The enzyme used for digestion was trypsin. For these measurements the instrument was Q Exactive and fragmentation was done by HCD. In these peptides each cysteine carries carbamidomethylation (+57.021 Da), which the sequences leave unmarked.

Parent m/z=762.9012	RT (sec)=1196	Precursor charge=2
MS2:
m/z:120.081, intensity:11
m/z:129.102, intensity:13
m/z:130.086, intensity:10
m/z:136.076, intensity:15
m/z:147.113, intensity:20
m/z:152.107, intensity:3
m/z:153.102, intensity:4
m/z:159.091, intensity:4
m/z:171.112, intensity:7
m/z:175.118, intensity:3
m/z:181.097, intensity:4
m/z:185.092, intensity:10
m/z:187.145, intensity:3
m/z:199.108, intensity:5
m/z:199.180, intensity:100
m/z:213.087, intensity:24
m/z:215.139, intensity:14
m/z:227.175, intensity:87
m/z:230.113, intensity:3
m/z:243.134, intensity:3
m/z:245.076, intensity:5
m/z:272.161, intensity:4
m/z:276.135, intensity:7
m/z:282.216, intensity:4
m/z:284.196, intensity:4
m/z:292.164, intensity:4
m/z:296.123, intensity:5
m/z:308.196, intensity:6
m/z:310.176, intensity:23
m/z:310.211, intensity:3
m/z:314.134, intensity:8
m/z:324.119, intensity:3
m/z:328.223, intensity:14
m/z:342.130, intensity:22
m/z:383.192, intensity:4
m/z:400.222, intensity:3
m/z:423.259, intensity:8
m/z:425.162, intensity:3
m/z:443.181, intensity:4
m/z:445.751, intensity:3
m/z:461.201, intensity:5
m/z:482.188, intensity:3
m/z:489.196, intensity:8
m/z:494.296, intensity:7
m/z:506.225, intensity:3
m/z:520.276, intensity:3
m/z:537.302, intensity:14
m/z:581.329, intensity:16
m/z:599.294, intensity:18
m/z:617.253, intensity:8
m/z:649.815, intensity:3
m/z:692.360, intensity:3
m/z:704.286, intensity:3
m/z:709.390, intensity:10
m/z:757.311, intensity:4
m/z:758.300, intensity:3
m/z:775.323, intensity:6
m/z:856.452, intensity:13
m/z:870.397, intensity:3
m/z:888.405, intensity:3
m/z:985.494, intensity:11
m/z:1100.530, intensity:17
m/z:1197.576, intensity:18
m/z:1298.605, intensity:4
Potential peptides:
* ILTPDEFQSALYK, probability 99%
Calculated monoisotopic mass: 1523.7872 Da; Mass error: +0.5 ppm; Intensity explained: 85%; Bonds covered: 11 of 12; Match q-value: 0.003; Neutral mass: 1523.788 Da
Fragment ions: 199.180 (a2) | 227.175 (b2) | 213.087 (int. PD) | 310.176 (y2) | 342.130 (int. PDE) | 147.113 (y1) | 599.294 (y10++) | 1197.576 (y10) | 1100.530 (y9) | 581.329 (y5) | 136.076 (imm. Y) | 215.139 (int. LT) | 328.223 (b3) | 856.452 (y7) | 129.102 (y1-H2O) | 985.494 (y8) | 120.081 (imm. F) | 709.390 (y6) | 130.086 (y1-NH3) | 185.092 (int. PD-CO) | 489.196 (int. PDEF) | 314.134 (int. TPD) | 617.253 (int. PDEFQ) | 423.259 (y3) | 276.135 (int. FQ) | 494.296 (y4) | 171.112 (int. TP-CO) | 245.076 (int. DE) | 199.108 (int. TP) | 296.123 (int. TPD-H2O) | 292.164 (y2-H2O) | 272.161 (int. SAL) | 181.097 (int. TP-H2O) | 649.815 (y11++) | 187.145 (int. LT-CO) | 692.360 (y6-NH3) | 324.119 (int. PDE-H2O) | 704.286 (int. PDEFQS) | 310.211 (b3-H2O)